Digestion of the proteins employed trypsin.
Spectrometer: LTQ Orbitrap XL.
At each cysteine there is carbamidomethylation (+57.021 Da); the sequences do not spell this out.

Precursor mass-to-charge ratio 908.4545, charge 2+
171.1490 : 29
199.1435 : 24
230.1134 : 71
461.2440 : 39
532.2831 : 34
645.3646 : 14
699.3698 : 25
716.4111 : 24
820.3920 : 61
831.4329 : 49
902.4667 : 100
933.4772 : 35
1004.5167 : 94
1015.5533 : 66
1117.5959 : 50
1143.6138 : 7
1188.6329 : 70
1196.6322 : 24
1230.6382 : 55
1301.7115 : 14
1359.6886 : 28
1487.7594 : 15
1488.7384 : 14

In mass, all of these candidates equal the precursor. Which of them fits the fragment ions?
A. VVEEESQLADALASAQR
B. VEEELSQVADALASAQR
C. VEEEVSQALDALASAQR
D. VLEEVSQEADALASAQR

The answer is A.

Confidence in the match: 99%
Assignments:
  171.1490 a2
  199.1435 b2
  230.1134 int ASA
  461.2440 y4
  532.2831 y5
  645.3646 y6
  699.3698 y7-NH3
  716.4111 y7
  831.4329 y8
  902.4667 y9
  1015.5533 y10
  1143.6138 y11
  1230.6382 y12
  1359.6886 y13
  1488.7384 y14